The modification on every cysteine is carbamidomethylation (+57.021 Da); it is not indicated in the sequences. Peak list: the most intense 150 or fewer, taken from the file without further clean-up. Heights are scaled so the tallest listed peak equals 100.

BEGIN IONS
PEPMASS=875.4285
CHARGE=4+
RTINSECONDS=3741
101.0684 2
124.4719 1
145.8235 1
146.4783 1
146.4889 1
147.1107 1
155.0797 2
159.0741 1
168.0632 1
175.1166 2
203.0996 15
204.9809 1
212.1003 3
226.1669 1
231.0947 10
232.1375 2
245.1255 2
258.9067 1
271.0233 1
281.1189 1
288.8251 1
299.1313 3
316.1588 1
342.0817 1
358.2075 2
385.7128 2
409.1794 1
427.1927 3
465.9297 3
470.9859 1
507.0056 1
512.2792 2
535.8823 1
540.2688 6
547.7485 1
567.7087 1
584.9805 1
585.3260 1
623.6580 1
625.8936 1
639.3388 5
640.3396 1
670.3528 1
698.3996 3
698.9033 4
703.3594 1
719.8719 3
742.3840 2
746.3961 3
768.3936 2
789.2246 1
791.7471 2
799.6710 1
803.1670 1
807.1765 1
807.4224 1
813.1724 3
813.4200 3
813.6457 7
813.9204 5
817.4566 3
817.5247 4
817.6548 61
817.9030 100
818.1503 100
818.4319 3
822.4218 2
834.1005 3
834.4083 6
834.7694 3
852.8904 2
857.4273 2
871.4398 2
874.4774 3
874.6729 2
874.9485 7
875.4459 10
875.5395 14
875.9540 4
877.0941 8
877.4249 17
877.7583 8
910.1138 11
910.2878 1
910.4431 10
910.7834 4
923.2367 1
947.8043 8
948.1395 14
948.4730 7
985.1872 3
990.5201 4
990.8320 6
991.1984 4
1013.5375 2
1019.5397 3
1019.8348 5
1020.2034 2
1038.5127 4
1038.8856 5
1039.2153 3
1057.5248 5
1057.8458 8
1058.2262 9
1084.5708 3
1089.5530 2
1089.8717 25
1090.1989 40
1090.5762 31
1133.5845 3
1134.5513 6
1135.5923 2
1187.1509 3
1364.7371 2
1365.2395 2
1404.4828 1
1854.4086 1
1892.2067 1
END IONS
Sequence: TEPGGSQ(deam)LVEQFTQQDLEDGRLGLEVGRPEGR
Estimated confidence: outside chance
Not ruled out: TEPGGSQLVEQ(deam)FTQQDLEDGRLGLEVGRPEGR (outside chance); TEPGGSQLVEQFTQQDLEDGRLGLEVGRPEGR selected as M+1 (outside chance); TEPGGSQLVEQFTQ(deam)QDLEDGRLGLEVGRPEGR (outside chance)
Neutral mass: 3497.685 Da
Matched peaks, taking the likeliest candidate: y30(4+) isotope at 818.1503, y30(4+) at 817.9030, b30(3+) isotope at 1090.1989, b30(3+) at 1089.8717, y23(3+) isotope at 877.4249, a2 at 203.0996, y25(3+) isotope at 948.1395, y24(3+) at 910.1138, y24(3+) isotope at 910.4431, b2 at 231.0947, y23(3+) at 877.0941, y25(3+) at 947.8043, y23(3+) 2nd isotope at 877.7583, y29(3+) at 1057.8458, y25(3+) 2nd isotope at 948.4730, y26(3+) at 990.8320, y27(3+) at 1019.8348, y24(3+) 2nd isotope at 910.7834, y13(2+) isotope at 698.9033, y13(2+) at 698.3996, y22(3+) at 834.1005, y13(3+) at 465.9297, y20(3+) at 742.3840, y7(2+) at 385.7128, y2 at 232.1375, Imm-Q at 101.0684, y1 at 175.1166, y16(3+) at 584.9805

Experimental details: Taxon: Homo sapiens. Protease: trypsin. MS/MS fragmentation: HCD.